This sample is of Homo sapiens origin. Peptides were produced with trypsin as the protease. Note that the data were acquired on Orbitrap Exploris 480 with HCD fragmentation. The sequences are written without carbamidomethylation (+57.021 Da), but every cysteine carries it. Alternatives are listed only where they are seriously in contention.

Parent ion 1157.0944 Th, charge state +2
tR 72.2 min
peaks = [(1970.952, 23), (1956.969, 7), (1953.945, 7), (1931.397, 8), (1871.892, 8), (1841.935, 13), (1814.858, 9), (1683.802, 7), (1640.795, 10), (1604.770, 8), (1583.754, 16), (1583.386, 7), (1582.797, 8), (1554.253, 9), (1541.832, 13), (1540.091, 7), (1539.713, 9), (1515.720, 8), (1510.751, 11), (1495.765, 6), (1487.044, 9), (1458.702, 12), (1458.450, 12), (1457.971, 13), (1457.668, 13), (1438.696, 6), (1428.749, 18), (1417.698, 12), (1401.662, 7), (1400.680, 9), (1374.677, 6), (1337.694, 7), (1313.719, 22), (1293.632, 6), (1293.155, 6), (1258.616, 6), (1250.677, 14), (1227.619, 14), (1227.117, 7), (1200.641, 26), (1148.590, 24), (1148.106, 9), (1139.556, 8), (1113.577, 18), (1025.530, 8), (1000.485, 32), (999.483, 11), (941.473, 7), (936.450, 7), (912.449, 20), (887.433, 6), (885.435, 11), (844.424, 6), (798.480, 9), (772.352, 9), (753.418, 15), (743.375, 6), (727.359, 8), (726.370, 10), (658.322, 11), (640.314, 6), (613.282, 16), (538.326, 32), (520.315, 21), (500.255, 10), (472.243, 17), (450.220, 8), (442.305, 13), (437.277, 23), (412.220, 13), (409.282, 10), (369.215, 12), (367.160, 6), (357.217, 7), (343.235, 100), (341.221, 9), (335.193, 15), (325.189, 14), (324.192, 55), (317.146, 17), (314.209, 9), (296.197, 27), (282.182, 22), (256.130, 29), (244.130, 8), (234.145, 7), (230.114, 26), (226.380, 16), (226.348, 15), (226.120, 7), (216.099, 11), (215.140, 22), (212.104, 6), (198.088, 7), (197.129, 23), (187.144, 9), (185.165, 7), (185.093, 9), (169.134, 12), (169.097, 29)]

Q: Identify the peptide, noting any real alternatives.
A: DKLDGNELDLSLSDLNEVPVK
Assignment confidence: confident, 99%

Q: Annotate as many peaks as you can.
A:
b2-18	226.12
b2	244.13
int(VPV)	296.20
int(LSL)	314.21
y3	343.24
b3	357.22
y4	442.31
b4	472.24
b7	772.35
y7	798.48
b8	885.44
b17^2	936.45
p-18^2	1148.11
p-17^2	1148.59
y11	1200.64
y12	1313.72
b13	1400.68
y13	1428.75
b14	1515.72
y14	1541.83
y17	1841.94
b17	1871.89
b18-17	1953.95
y18	1956.97
b18	1970.95

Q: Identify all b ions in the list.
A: b2, b3, b4, b7, b8, b13, b14, b17 and b18.

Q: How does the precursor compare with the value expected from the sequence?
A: The mass error is -0.2 ppm, as the calculated m/z is 1157.0946.